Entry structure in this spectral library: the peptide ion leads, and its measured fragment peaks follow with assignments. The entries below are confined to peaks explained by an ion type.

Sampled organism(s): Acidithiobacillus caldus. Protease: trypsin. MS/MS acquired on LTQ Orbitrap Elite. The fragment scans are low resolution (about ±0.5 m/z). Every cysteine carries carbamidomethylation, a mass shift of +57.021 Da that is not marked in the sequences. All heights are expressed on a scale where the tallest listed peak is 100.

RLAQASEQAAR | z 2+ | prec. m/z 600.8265
{591.83, 100.0%} "prec-H2O++"
{756.47, 99.6%} "b7"
{445.24, 92.4%} "y4"
{1026.56, 82.6%} "b10"
{469.18, 79.5%} "b4"
{1044.62, 63.4%} "y10"
{955.52, 40.4%} "b9"
{884.49, 38.8%} "b8"
{540.28, 38.8%} "b5"
{1045.60, 35.6%} "y10 iso1"
{931.54, 31.2%} "y9"
{757.47, 29.5%} "b7 iso1"
{175.07, 28.3%} "y1"
{732.44, 27.9%} "y7"
{427.26, 25.9%} "y4-H2O"
{739.41, 22.9%} "b7-NH3"
{728.46, 22.1%} "a7"
{932.52, 22.1%} "y9 iso1"
{661.46, 20.9%} "y6"
{998.64, 19.8%} "a10"
{885.53, 19.6%} "b8 iso1"
{229.09, 17.0%} "y2-NH3"
{956.56, 12.3%} "b9 iso1"
{733.48, 11.4%} "y7 iso1"
{341.22, 10.9%} "b3"
{1009.47, 7.3%} "b10-NH3"
{860.47, 6.8%} "y8"
{738.37, 6.7%} "b7-H2O"
{662.38, 6.2%} "y6 iso1"
Estimated confidence: 99%

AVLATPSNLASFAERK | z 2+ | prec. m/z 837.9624
{1219.64, 100.0%} "y11"
{1220.63, 42.9%} "y11 iso1"
{828.96, 38.3%} "prec-H2O++"
{752.92, 29.6%} "y14++"
{610.35, 24.0%} "y11++"
{1320.66, 22.8%} "y12"
{696.36, 20.9%} "y13++"
{660.88, 14.0%} "y12++"
{1321.62, 13.5%} "y12 iso1"
{1391.72, 13.4%} "y13"
{737.44, 9.7%} "y6"
{456.26, 6.3%} "b5"
{1035.55, 5.7%} "y9"
{284.15, 5.3%} "b3"
{503.30, 4.5%} "y4"
{438.23, 3.9%} "b5-H2O"
{355.23, 3.6%} "b4"
{428.27, 2.9%} "a5"
{303.15, 2.8%} "y2"
{1122.64, 2.5%} "y10"
{920.48, 2.0%} "b10-H2O"
{1504.70, 2.0%} "y14"
Estimated confidence: 99%

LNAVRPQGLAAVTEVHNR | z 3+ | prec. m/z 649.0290
{755.46, 100.0%} "y6"
{525.36, 39.6%} "y4"
{546.36, 39.5%} "b11++"
{756.47, 34.0%} "y6 iso1"
{854.53, 28.1%} "y7"
{595.95, 24.2%} "b12++"
{859.58, 23.8%} "y16++"
{510.85, 19.9%} "b10++"
{829.04, 19.9%} "b16++"
{426.25, 18.1%} "y3"
{855.54, 16.5%} "y7 iso1"
{475.35, 14.7%} "b9++"
{463.38, 12.2%} "y8++"
{1091.73, 11.7%} "b11"
{378.23, 11.6%} "y6++"
{526.31, 10.7%} "y4 iso1"
{925.59, 10.1%} "y8"
{824.01, 9.4%} "y15++"
{289.16, 8.6%} "y2"
{1190.80, 7.2%} "b12"
{1020.73, 7.0%} "b10"
{916.56, 6.7%} "y17++"
{760.47, 6.6%} "b15++"
{427.26, 6.4%} "y3 iso1"
{702.00, 6.4%} "b14-H2O++"
{978.60, 5.9%} "y9-H2O"
{949.70, 5.9%} "b9"
{711.00, 5.6%} "b14++"
{774.53, 4.3%} "y14++"
{299.15, 3.3%} "b3"
{996.72, 3.0%} "y9"
Estimated confidence: 98%

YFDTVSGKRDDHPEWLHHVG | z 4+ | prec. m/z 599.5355
{696.01, 100.0%} "y18+++"
{283.13, 29.5%} "a2"
{487.75, 26.9%} "y8++"
{745.04, 26.0%} "y19+++"
{590.84, 24.6%} "y15+++"
{657.37, 17.2%} "y17+++"
{1037.53, 13.7%} "b9-NH3"
{576.36, 9.8%} "b10-H2O++"
{311.12, 9.3%} "b2"
{585.33, 9.1%} "b10++"
{859.45, 5.2%} "y7-H2O"
{293.13, 3.2%} "b2-H2O"
{974.50, 3.1%} "y8"
Estimated confidence: 99%